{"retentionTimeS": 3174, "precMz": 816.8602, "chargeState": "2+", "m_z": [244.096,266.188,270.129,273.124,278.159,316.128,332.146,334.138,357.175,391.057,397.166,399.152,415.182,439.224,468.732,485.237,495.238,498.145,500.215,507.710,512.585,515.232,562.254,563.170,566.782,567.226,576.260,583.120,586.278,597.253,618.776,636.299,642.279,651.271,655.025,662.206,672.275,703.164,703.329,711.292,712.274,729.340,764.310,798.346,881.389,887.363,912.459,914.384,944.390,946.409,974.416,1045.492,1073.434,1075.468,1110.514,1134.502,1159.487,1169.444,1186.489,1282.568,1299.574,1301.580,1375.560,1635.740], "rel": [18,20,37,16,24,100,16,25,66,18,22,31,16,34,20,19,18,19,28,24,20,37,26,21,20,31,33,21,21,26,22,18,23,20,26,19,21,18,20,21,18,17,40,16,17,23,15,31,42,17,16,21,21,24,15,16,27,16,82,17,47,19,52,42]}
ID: NASPESTEQQNLEW
Confidence: 0.90
Modified residues: none; Elemental formula: C68H101N19O28; Calculated monoisotopic mass: 1631.7063 Da; Share of listed intensity explained: 25%; Protein's organism: Escherichia coli; Measured neutral mass: 1631.706 Da; Stretches of unproven order: N1-E5, S6-Q9, Q10-N11, E13-W14
Peak labels:
316.128	y2-H2O
334.138	y2
357.175	int(NLE)
415.182	int(PEST)
672.275	int(PESTEQ)
944.390	b9
1134.502	y9
1186.489	b11
1299.574	b12

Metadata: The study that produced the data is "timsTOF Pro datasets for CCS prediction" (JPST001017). Sampled organism(s): Escherichia coli. Sample conditions: run type: fraction series; extract: tryptic digest, SCX StageTip fractionation; fraction: SCX fraction 2. Peptides were generated by digestion with trypsin. Spectra were acquired on timsTOF Pro.